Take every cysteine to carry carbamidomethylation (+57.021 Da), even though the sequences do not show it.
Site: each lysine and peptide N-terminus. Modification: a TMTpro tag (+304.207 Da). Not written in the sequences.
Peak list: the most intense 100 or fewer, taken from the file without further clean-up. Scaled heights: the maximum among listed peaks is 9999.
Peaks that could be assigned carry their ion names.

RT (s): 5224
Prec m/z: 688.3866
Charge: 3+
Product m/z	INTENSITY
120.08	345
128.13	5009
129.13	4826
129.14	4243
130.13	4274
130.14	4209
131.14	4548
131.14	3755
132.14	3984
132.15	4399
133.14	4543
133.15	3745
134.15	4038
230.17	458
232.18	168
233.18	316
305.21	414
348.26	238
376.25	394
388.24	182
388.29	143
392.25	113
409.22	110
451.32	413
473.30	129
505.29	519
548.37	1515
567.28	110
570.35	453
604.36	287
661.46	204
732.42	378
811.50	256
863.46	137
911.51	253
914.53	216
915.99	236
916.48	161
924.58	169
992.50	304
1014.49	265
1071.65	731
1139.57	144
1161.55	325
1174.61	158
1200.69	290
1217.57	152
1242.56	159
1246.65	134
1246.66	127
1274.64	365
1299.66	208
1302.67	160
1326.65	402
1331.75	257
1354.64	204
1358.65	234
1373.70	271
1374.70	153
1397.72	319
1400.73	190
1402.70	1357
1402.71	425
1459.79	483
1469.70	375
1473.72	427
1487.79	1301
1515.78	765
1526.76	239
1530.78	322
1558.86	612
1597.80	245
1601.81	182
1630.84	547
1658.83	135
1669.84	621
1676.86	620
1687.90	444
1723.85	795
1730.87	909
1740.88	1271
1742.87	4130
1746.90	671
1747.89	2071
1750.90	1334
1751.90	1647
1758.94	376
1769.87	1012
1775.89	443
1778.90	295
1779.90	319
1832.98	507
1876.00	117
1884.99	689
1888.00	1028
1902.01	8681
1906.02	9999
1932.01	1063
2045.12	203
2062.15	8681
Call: unidentified
Neutral mass: 2062.138 Da

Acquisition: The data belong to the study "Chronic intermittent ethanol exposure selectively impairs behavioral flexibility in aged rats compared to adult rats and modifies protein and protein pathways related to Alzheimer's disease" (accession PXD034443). The material is from Rattus norvegicus. Experimental condition: material: hippocampus; time: aged (70 weeks old at start); tmt mix: ethanol gavage and water gavage rats; fraction: 6. Proteolysis: trypsin. The mass spectrometer was Q Exactive HF.